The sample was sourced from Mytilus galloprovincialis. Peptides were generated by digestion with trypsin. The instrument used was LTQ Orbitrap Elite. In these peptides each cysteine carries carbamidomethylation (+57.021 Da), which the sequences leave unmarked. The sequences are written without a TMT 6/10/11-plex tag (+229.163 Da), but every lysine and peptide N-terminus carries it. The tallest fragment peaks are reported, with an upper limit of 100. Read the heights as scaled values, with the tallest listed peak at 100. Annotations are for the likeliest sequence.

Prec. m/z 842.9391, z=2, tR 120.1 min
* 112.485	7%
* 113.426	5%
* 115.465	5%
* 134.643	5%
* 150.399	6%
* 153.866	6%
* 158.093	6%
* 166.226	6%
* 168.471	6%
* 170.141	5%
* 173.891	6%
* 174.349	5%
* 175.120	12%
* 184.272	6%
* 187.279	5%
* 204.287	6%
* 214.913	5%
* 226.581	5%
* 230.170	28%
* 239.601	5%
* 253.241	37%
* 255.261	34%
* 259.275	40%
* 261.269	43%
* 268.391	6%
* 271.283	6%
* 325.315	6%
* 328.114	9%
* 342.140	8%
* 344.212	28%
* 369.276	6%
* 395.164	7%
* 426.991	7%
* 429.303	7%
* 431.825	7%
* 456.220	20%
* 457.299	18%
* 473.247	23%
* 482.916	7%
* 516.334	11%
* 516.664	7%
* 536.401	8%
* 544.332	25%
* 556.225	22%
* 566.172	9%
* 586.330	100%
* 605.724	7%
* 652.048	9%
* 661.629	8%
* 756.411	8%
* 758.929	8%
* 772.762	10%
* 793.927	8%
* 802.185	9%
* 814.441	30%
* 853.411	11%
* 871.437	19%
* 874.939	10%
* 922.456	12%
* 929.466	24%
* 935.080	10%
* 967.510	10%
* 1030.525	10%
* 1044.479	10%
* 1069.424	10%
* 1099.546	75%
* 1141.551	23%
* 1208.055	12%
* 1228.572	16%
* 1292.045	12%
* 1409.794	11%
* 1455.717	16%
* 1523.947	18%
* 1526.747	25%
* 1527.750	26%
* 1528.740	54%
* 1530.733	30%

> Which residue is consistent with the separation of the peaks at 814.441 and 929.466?
Here the gap is 115.025, a match for aspartate (D) with its residue mass of 115.027.

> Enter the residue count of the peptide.
The peptide is 13 residues long.

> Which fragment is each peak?
* 175.120 = y1
* 473.247 = y4
* 586.330 = y5
* 814.441 = y7
* 929.466 = y8
* 1141.551 = y10
* 1228.572 = y11
* 344.212 = b1
* 457.299 = b2
* 544.332 = b3
* 756.411 = b5
* 871.437 = b6
* 1099.546 = b8
* 158.093 = y1-NH3
* 456.220 = y4-NH3
* 429.303 = a2
* 516.334 = a3
* 328.114 = int PDD
* 556.225 = int PDDID
* 230.170 = intact tag

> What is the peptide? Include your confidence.
1) NLSPDDIDIPSNR (high)

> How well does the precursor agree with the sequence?
The calculated m/z equals 842.9388; accordingly, the error equals +0.3 ppm.

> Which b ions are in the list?
b1, b2, b3, b5, b6 and b8.